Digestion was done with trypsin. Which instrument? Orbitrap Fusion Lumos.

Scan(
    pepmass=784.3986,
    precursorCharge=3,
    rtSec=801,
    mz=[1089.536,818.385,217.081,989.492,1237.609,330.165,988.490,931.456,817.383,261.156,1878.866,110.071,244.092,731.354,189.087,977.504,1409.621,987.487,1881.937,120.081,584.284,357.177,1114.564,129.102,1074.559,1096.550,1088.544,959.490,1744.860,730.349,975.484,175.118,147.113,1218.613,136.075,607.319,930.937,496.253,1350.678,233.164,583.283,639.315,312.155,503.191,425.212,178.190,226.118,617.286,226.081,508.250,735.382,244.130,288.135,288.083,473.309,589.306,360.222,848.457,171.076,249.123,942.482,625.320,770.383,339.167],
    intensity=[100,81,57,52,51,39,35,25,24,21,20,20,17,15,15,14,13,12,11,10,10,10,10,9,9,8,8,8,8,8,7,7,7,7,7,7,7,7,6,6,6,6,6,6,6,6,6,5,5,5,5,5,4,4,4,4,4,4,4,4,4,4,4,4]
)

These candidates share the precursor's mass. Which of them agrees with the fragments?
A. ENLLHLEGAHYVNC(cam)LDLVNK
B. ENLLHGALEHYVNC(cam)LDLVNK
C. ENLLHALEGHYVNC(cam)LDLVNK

ENLLHGALEHYVNC(cam)LDLVNK, candidate B.

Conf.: confident
Identified fragments: y1 147.113, y2 261.156, y3 360.222, y4 473.309, y8 975.484, y9 1074.559, y10 1237.609, y15 1744.860, y16 1881.937, b2 244.092, b3 357.177, b5 607.319, b7 735.382, b8 848.457, b9 977.504, b10 1114.564, b11^2+ 639.315, b16 1878.866, y1-H2O 129.102, y2-NH3 244.130, y17-NH3^2+ 989.492, b2-H2O 226.081, b3-H2O 339.167, b5-H2O 589.306, b9-H2O 959.490, b10-H2O 1096.550, b14-NH3^2+ 817.383, b16-H2O^2+ 930.937, b17-H2O^2+ 987.487, int NC(cam)LD 503.191, immonium H 110.071, immonium Y 136.075